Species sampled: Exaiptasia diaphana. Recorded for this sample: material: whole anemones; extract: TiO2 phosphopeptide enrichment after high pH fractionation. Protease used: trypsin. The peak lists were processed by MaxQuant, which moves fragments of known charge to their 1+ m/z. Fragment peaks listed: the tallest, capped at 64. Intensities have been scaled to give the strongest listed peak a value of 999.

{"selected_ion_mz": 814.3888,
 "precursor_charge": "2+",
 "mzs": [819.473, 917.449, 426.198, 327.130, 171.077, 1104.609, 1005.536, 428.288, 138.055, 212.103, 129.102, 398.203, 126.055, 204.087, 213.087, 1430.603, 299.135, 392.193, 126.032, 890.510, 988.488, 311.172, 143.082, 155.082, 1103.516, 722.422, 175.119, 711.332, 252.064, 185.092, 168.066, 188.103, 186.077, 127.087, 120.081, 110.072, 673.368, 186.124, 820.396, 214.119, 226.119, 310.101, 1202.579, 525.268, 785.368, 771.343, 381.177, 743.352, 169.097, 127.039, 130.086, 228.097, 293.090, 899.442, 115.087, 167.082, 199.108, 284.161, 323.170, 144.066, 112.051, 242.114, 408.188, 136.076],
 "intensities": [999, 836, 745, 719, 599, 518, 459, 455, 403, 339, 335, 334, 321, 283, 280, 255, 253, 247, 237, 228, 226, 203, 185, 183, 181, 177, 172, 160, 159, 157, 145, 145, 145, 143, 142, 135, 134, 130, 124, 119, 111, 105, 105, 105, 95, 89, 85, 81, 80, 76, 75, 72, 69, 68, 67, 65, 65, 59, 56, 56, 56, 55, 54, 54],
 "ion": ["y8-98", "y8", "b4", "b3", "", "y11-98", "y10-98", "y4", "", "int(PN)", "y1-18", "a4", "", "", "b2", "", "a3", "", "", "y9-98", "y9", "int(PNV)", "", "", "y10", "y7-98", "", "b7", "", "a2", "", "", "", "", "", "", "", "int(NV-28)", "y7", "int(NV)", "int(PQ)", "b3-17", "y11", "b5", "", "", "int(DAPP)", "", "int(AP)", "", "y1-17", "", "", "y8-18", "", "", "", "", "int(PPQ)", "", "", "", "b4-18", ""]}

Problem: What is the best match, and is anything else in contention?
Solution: DPNVVDAPPQS[+79.9663]PAIK [0.99]

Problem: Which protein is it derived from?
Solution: Calcium-transporting ATPase (A0A913YNT4), residues 287 to 301; the same sequence is also encoded elsewhere (other genes: 2).

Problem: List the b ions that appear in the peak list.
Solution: b2, b3, b4, b5 and b7.